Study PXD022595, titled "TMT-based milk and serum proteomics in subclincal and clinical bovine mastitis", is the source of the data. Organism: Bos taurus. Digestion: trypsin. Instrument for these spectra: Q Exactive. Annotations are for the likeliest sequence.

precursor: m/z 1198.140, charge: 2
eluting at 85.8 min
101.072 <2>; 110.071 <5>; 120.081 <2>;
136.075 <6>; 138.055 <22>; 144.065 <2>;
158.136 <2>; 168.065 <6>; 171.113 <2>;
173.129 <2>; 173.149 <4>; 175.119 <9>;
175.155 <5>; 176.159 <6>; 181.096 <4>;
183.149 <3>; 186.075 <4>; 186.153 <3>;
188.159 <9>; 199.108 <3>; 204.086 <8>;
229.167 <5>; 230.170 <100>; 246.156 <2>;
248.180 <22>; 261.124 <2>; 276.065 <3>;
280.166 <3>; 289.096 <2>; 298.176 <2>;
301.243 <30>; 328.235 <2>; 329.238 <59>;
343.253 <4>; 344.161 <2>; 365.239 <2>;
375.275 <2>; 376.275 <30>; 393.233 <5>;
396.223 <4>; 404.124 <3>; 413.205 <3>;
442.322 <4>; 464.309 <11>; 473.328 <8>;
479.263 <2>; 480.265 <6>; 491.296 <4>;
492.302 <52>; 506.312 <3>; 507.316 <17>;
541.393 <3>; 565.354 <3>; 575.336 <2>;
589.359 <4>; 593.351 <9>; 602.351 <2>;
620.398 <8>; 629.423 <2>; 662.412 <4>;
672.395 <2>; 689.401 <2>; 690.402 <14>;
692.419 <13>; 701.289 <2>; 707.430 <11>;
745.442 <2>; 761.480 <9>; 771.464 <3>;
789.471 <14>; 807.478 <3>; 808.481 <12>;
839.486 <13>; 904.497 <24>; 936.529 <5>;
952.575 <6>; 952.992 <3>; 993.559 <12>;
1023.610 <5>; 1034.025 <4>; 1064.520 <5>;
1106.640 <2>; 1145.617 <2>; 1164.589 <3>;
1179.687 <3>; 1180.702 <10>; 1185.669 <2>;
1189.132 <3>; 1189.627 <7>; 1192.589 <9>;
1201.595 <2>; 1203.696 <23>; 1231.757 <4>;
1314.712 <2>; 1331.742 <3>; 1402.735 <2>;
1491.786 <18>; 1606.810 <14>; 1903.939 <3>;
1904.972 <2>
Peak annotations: {"y1 +K[+229.1629]": 376.28, "y2 +M": 507.32, "y3 +L": 620.40, "y4 +S": 707.43, "y5 +T": 808.48, "y6 +Q": 936.53, "y7 +G": 993.56, "y8 +L": 1106.64, "y9 +P": 1203.70, "y9 2+": 602.35, "y10 +Q": 1331.74, "y11 +C[+57.0215]": 1491.79, "y12 +N[+0.9840]": 1606.81, "y16 2+": 1034.03, "b1 +[+229.1629]-V": 329.24, "b2 +Y": 492.30, "b3 +P": 589.36, "b4 +T": 690.40, "b5 +V": 789.47, "b6 +N[+0.9840]": 904.50, "b7 +C[+57.0215]": 1064.52, "b8 +Q": 1192.59, "b10 +PL": 1402.74, "y9-H2O 2+": 593.35, "b4-H2O": 672.40, "b5-H2O": 771.46, "a1": 301.24, "a2": 464.31, "a5": 761.48, "a8": 1164.59, "precursor-H2O 2+": 1189.13, "precursor-NH3 2+": 1189.63, "int LG": 171.11, "int PT-H2O": 181.10, "int PT": 199.11, "int YP": 261.12, "int N[+0.9840]C[+57.0215]": 276.07, "int PTV-H2O": 280.17, "int C[+57.0215]Q": 289.10, "int PTV": 298.18, "int QPLG": 396.22, "int N[+0.9840]C[+57.0215]Q": 404.12, "int PTVN[+0.9840]": 413.21, "int PTVN[+0.9840]C[+57.0215]Q": 701.29, "immonium Q": 101.07, "immonium Y": 136.08, "whole tag": 230.17}
Possible sequences:
* [+229.1629]-VYPTVN[+0.9840]C[+57.0215]QPLGQTSLMK[+229.1629] (very strong, 99%)
Molecular formula: C100[13C]8H177N23[15N]2O31S2 | Calculated monoisotopic mass: 2394.2693 Da | Backbone bonds with an ion: 16 of 16